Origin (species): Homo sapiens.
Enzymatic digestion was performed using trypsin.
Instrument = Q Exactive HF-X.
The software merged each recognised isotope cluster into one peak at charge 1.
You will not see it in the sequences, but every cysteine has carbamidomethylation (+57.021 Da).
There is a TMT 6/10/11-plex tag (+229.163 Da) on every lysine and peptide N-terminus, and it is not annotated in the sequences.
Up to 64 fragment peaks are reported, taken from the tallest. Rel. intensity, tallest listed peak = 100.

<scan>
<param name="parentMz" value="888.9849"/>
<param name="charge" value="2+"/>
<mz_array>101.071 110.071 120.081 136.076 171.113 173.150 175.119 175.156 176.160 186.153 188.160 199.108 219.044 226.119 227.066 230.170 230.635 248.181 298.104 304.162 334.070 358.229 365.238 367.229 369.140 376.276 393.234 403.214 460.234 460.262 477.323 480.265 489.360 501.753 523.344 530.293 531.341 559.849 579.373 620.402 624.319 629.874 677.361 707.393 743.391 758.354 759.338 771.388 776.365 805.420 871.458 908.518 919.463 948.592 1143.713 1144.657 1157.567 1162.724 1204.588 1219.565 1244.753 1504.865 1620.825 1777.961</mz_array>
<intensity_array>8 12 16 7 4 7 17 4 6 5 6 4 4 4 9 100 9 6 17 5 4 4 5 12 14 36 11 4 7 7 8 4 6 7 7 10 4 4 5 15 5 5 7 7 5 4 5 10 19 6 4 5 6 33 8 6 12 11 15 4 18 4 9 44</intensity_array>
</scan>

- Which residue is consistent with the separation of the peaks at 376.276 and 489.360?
  That is a gap of 113.084, so it matches leucine or isoleucine (L/I) (residue mass 113.084).

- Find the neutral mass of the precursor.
  It comes to 1775.955 Da, via (m/z − 1.00728) × 2.

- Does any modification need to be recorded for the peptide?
  No, there is none to report.

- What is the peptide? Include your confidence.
  YSSGFVTADMIK
Reliability: near certain
Other candidates: none in contention

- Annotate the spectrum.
  376.276: y1, 489.360: y2, 620.402: y3, 393.234: b1, 480.265: b2, 624.319: b4, 771.388: b5, 1157.567: b9, 365.238: a1, 743.391: a5, 120.081: immonium F, 136.076: immonium Y, 230.170: whole tag